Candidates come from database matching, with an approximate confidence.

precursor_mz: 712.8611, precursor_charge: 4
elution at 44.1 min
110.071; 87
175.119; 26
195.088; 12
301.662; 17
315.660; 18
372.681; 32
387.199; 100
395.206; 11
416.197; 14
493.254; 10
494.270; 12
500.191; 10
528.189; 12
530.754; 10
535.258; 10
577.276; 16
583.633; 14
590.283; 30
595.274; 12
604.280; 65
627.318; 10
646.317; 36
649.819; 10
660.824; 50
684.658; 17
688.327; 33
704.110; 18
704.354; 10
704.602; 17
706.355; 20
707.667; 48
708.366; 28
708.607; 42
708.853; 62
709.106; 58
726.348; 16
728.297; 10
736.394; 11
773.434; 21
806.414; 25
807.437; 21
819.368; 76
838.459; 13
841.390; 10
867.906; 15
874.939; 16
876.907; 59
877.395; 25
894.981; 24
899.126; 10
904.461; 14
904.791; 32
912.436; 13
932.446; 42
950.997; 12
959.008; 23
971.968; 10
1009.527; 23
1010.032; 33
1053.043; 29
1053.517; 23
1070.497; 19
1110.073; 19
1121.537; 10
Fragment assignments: 175.119: y1, 395.206: y3, 494.270: y4, 736.394: y6, 807.437: y7, 773.434: y13++, 894.981: y15++, 959.008: y16++, 1009.527: y17++, 1053.043: y18++, 1110.073: y19++, 904.461: y24+++, 195.088: b2, 493.254: b5, 315.660: b6++, 372.681: b7++, 416.197: b8++, 932.446: b9, 530.754: b10++, 971.968: b17++, 1121.537: b20++, 726.348: b7-H2O, 708.366: precursor-H2O++++, 708.607: precursor-NH3++++, 110.071: imm. H, 708.853: precursor-NH3++++ iso1, 709.106: precursor-NH3++++ iso2, 904.791: y24+++ iso1, 1010.032: y17++ iso1
Top hit: HGQLGHNSTQNELRPC[+57.0215]LVAELVGYR, probability 99%
Modified residues: carbamidomethylation on C16 | Elemental formula: C121H194N40O38S | Calculated monoisotopic mass: 2847.4198 Da | Precursor mass error: -1.6 ppm | Explained intensity: 46% | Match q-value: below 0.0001 | Protein: E3 ISG15--protein ligase HERC5 (HERC5, Q9UII4) | Species: Homo sapiens | Neutral mass: 2847.415 Da | Stretches of unproven order: Q3-G5, N11-E12, L13-L17, G23-Y24

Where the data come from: This one is from Homo sapiens. The study asks how the deubiquitinase JOSD2 promotes non-small cell lung cancer growth, and it identifies LKB1 as a substrate whose kinase activity JOSD2 suppresses. Sample conditions: material: cell lysate affinity pull-down. Protease used: trypsin. The instrument in this experiment was Q Exactive Plus; ions were fragmented by HCD.